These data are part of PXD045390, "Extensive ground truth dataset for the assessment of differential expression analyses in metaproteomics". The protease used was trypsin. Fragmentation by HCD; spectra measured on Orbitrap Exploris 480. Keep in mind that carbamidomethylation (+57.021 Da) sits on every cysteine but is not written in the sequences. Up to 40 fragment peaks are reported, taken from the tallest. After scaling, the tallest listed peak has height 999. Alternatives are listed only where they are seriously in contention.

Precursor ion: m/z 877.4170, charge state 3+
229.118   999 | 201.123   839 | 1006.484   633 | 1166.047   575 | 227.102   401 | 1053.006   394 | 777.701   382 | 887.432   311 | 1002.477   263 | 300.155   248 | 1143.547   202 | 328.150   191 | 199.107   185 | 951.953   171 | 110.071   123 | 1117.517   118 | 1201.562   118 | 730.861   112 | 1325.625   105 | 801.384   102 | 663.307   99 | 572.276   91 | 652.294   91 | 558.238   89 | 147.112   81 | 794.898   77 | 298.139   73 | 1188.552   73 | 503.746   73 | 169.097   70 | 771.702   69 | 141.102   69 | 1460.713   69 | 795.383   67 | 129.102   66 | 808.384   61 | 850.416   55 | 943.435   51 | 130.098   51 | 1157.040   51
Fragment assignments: y1 147.112, y6 652.294, y8 808.384, y10 1006.484, y10²⁺ 503.746, y11 1143.547, y11²⁺ 572.276, y14 1460.713, y14²⁺ 730.861, y15²⁺ 794.898, y17²⁺ 887.432, y18²⁺ 951.953, y19²⁺ 1002.477, y20²⁺ 1053.006, y21²⁺ 1117.517, y22²⁺ 1166.047, y22³⁺ 777.701, y23²⁺ 1201.562, y23³⁺ 801.384, b2 229.118, b3 300.155, y1-H2O 129.102, y18-NH3²⁺ 943.435, y22-H2O²⁺ 1157.040, a2 201.123, internal-AP-CO 141.102, internal-AP 169.097, internal-PT 199.107, internal-PE 227.102, internal-APE 298.139, internal-PET 328.150, internal-PETTE 558.238, imm. H 110.071
Top candidate: DIAPETTEGQQGFIHPTGVTGSMEK (prob. 50%) or DLAPETTEGQQGFIHPTGVTGSMEK (prob. 50%)
Mass alone cannot separate the I and L versions.
Neutral mass: 2629.229 Da